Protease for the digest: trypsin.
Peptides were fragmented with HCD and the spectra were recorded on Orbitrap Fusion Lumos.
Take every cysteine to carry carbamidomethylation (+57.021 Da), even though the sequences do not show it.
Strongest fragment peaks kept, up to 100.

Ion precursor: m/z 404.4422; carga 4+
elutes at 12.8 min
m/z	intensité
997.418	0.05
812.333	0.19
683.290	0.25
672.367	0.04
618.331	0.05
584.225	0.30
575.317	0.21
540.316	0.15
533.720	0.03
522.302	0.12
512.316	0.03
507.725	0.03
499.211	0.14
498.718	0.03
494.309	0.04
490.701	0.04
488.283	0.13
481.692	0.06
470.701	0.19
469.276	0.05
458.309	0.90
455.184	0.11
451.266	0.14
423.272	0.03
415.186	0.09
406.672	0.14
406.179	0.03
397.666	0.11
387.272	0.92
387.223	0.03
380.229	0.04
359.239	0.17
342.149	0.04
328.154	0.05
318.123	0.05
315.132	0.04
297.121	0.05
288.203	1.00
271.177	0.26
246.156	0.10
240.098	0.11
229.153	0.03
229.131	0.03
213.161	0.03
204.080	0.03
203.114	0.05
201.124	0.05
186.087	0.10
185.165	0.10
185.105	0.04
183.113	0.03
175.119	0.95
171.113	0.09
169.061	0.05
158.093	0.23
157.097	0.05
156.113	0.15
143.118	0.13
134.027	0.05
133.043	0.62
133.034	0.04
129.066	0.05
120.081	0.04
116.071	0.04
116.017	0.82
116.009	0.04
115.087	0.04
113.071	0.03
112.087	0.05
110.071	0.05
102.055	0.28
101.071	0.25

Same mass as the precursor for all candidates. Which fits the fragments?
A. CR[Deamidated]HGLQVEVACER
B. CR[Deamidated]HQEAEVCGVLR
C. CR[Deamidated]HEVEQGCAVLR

Candidate C: CR[Deamidated]HEVEQGCAVLR. Matches among the b and y ions: 3 for A, 5 for B and 14 for C.

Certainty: very likely
What each peak is: 101.071: Imm-Q, 102.055: Imm-E, 110.071: Imm-H, 112.087: Imm-R-NH3, 133.043: a1, 143.118: internal AV-CO, 158.093: y1-NH3, 171.113: internal AV, 175.119: y1, 185.165: internal VL-CO, 186.087: internal QG, 213.161: internal VL, 271.177: y2-NH3, 288.203: y2, 297.121: internal EQG-H2O, 315.132: internal EQG, 318.123: b2, 342.149: b5(2+), 387.272: y3, 397.666: b6-H2O(2+), 406.672: b6(2+), 455.184: b3, 458.309: y4, 470.701: b7(2+), 490.701: b8-NH3(2+), 499.211: b8(2+), 584.225: b4, 683.290: b5, 812.333: b6, 997.418: b8